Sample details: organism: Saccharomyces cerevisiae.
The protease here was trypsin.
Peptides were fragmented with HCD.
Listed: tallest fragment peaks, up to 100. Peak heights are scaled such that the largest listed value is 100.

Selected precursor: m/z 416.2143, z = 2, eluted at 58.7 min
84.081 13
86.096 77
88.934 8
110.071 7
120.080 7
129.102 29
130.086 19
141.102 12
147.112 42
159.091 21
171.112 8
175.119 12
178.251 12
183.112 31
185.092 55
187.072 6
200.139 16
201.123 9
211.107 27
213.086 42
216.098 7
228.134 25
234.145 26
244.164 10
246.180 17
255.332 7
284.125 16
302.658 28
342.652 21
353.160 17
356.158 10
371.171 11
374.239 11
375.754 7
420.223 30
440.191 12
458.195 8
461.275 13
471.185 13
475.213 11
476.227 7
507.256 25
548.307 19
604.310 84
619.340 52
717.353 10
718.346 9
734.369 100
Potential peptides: {"PDASSQVK": "very high, 99%"}
Modified residues: none
Share of listed intensity explained: 42%
Bond coverage: 7 of 7
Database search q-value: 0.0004
Precursor neutral mass: 830.414 Da
Specificity: one end was not made by the enzyme
Order taken from the database: none
Fragment ions: K-NH3 immonium at 84.081, y1-H2O at 129.102, y1-NH3 at 130.086, y1 at 147.112, a2 at 185.092, b2 at 213.086, y2 at 246.180, b3 at 284.125, y3 at 374.239, b5 at 458.195, y4 at 461.275, y5 at 548.307, y6 at 619.340, y7-NH3 at 717.353, y7 at 734.369